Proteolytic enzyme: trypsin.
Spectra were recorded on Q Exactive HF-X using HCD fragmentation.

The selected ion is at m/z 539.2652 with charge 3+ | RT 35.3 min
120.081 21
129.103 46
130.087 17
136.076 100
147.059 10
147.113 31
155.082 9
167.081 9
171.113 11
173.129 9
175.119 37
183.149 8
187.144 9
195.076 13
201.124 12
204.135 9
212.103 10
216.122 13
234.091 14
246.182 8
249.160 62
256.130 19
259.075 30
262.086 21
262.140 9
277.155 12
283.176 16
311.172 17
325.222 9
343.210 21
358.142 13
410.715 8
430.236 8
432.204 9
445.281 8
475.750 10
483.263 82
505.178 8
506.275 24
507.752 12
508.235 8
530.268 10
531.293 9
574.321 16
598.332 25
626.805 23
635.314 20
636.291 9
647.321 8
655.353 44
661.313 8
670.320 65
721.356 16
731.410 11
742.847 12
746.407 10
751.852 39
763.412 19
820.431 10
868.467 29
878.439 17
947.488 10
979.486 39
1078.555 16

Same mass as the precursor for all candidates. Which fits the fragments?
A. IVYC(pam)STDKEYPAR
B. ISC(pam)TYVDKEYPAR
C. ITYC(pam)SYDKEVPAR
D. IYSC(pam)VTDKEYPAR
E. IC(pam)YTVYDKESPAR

D, i.e. IYSC(pam)VTDKEYPAR. Matched fragment ions of the b and y series: 8 for A, 8 for B, 3 for C, 12 for D and 4 for E.

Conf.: 90%
Peak assignments:
ion	m/z
imm Y	136.076
int. VT-28	173.129
y1	175.119
int. VT	201.124
int. SC(pam)-28	234.091
a2	249.160
int. SC(pam)	262.086
b2	277.155
y3	343.210
y4	506.275
y10^2+	626.805
y5	635.314
y11-18^2+	661.313
y11^2+	670.320
y12-18^2+	742.847
y12^2+	751.852
y6	763.412
y7	878.439
y8	979.486
y9	1078.555